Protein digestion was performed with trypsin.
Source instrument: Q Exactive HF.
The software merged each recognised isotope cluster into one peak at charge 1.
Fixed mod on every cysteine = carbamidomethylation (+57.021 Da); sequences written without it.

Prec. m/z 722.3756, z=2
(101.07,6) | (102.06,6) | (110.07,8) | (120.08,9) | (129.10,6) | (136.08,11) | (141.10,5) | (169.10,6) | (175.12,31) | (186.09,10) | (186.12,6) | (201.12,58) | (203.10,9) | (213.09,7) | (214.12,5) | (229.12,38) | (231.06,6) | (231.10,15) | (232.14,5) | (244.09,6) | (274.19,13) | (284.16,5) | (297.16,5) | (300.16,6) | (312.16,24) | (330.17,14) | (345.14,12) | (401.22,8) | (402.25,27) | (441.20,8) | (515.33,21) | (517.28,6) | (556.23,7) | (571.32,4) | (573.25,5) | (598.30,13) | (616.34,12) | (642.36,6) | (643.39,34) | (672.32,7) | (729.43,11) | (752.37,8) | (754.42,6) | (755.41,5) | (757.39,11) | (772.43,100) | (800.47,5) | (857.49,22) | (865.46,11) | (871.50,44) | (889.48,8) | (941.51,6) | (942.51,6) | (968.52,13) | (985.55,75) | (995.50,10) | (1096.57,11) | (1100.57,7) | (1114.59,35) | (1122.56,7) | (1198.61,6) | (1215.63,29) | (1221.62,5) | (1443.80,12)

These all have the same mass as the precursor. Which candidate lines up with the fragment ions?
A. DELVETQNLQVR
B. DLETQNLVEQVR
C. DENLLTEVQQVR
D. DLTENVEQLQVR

Choice D (DLTENVEQLQVR).

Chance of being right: 99%
Ion assignments: 101.07 imm Q, 102.06 imm E, 175.12 y1, 186.12 internal-NV-CO, 201.12 a2, 203.10 internal-TE-CO, 213.09 internal-TE-H2O, 214.12 internal-NV, 229.12 b2, 231.10 internal-TE, 244.09 internal-EN, 274.19 y2, 312.16 b3-H2O, 330.17 b3, 345.14 internal-TEN, 402.25 y3, 441.20 b4-H2O, 515.33 y4, 556.23 b5-NH3, 573.25 b5, 643.39 y5, 672.32 b6, 754.42 y6-H2O, 755.41 y6-NH3, 772.43 y6, 871.50 y7, 968.52 y8-NH3, 985.55 y8, 1096.57 y9-H2O, 1114.59 y9, 1198.61 y10-NH3, 1215.63 y10